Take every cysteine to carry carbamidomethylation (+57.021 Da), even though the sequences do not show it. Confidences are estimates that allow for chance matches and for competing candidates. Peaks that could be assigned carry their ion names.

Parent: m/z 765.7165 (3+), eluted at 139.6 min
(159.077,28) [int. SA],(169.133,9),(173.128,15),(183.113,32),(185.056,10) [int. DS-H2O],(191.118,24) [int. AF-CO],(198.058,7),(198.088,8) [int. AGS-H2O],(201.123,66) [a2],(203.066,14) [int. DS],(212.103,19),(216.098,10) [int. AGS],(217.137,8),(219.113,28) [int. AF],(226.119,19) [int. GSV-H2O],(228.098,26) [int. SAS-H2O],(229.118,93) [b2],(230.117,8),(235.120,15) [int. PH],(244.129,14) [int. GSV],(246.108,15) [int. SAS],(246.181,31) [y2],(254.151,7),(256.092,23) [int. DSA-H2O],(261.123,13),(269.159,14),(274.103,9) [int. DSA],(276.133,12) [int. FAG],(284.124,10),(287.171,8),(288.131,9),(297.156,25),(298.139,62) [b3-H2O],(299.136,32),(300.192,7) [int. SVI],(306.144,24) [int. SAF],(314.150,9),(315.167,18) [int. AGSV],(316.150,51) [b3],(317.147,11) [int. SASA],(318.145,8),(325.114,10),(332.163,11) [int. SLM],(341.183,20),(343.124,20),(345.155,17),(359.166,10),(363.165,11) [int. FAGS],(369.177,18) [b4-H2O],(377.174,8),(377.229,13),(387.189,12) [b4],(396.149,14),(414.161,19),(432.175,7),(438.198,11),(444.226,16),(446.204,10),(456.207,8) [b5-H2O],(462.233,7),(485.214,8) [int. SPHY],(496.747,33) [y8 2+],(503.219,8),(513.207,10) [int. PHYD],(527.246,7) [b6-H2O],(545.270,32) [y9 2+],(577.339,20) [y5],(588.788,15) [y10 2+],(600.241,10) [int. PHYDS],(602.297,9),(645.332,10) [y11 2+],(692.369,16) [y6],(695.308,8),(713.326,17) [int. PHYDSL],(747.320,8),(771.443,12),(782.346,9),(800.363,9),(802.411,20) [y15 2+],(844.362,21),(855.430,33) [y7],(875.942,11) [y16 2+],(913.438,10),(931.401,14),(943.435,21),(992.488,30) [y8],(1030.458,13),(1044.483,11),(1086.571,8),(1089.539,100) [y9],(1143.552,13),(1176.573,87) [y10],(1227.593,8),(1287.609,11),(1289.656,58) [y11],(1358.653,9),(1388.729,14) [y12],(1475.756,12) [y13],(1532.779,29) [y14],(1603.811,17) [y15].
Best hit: LDSASAFAGSVISPHYDSLMVK (confidence 99%)
Theoretical neutral mass: 2294.1253 Da
Share of listed intensity explained: 67%
Backbone bonds with an ion: 16 of 21
Protein match: Pyruvate carboxylase 1 (pyc-1, O17732)
Protein positions: 402-423
Taxon: Caenorhabditis elegans
Precursor neutral mass: 2294.128 Da

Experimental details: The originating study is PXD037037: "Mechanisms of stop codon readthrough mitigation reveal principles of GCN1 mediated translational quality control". Species in the dataset: Caenorhabditis elegans and Homo sapiens. Proteins were cut into peptides with trypsin. Which instrument and fragmentation? Q Exactive HF and HCD.